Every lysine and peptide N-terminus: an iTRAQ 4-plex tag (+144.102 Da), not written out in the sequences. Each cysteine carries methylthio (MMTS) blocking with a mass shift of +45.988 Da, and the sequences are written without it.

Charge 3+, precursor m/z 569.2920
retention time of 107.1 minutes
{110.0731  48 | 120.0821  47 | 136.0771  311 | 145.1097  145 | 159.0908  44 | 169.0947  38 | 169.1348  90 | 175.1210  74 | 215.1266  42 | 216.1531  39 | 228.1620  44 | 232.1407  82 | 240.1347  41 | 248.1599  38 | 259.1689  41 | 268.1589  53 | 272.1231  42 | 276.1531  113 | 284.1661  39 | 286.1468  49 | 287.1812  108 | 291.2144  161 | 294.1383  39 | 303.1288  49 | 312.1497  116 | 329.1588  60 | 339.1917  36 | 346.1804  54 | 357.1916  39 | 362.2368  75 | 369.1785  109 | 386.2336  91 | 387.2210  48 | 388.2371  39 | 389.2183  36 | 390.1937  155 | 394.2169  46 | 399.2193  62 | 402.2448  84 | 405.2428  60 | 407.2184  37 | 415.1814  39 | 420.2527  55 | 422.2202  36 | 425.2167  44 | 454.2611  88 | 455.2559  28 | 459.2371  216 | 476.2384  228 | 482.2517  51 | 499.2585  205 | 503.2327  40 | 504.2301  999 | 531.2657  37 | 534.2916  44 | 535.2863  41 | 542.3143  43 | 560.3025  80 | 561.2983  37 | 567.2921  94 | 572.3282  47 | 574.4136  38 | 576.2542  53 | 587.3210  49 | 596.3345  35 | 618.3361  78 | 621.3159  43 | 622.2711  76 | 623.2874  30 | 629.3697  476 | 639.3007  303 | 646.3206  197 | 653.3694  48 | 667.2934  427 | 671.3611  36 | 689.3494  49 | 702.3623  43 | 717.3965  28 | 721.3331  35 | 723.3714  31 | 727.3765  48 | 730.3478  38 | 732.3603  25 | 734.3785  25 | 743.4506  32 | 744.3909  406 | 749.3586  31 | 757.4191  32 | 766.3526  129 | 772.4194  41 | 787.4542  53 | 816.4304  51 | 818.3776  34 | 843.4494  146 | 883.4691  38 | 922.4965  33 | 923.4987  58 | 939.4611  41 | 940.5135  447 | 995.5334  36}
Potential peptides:
  MNNYVPVDGLLNGR, 99%
Modifications: only the fixed ones
Calculated monoisotopic mass: 1704.8739 Da
Mass error: -11.6 ppm
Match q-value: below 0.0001
Protein: Putative glucose/ribitol short chain dehydrogenase (sdrA, Q9KIW5)
Location: 1-14
Species: Acidithiobacillus ferrooxidans
Order not shown by the fragments: G9-L11
Matched peaks: imm Y at 136.08 | intact tag at 145.11 | y1 at 175.12 | y2 at 232.14 | internal VDG at 272.12 | b1 at 276.15 | y3-NH3 at 329.16 | y3 at 346.18 | b2 at 390.19 | internal DGLL at 399.22 | a3 at 476.24 | b3 at 504.23 | y6 at 629.37 | a4 at 639.30 | b4 at 667.29 | y7-NH3 at 727.38 | y7 at 744.39 | b5 at 766.35 | y8 at 843.45 | y9-H2O at 922.50 | y9-NH3 at 923.50 | y9 at 940.51

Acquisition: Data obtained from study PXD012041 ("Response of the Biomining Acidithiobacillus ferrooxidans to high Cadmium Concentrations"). Taxon: Acidithiobacillus ferrooxidans ATCC 53993. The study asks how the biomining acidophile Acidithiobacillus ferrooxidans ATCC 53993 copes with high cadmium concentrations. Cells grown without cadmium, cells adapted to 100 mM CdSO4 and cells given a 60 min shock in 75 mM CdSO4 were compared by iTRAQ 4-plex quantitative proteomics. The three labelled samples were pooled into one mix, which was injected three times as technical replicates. Sample conditions: strain: ATCC 53993; material: cells; itraq mix: control (114), adapted to 100 mM CdSO4 (115), 60 min shock in 75 mM CdSO4 (116). Digestion: trypsin. Source instrument: TripleTOF 5600.